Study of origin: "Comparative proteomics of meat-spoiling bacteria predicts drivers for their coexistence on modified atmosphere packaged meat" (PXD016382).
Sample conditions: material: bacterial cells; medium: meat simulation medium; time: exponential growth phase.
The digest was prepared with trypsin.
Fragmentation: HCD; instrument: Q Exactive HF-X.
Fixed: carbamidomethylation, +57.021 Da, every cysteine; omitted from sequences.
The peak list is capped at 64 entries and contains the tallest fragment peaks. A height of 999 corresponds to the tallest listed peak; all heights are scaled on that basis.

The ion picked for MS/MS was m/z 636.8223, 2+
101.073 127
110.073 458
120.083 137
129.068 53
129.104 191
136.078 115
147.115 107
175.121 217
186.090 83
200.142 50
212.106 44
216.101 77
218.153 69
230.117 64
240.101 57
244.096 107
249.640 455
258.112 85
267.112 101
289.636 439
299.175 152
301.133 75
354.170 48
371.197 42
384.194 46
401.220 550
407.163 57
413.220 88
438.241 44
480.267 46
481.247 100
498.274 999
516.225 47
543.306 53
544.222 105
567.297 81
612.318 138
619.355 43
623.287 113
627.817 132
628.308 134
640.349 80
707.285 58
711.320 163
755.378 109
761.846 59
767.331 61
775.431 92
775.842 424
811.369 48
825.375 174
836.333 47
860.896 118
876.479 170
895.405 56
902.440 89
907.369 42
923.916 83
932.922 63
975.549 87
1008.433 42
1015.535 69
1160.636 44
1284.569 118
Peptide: QELFDVQHEK
Confidence: probable, 90%
Other contenders: none found
Modified residues: none
Molecular formula: C56H85N15O19
Explained intensity: 24%
Observed mass: 1271.630 Da
Cleavage: one end was not made by the enzyme
Stretches of unproven order: Q1-E2, V6-Q7, H8-E9
Fragment matches:
m/z 101.073: a1
m/z 110.073: H immonium
m/z 120.083: F immonium
m/z 129.104: y1-H2O
m/z 147.115: y1
m/z 230.117: a2
m/z 240.101: b2-H2O
m/z 258.112: b2
m/z 354.170: b3-NH3
m/z 371.197: b3
m/z 413.220: y3
m/z 627.817: p-H2O^2
m/z 628.308: p-NH3^2
m/z 640.349: y5
m/z 755.378: y6
m/z 902.440: y7
m/z 1015.535: y8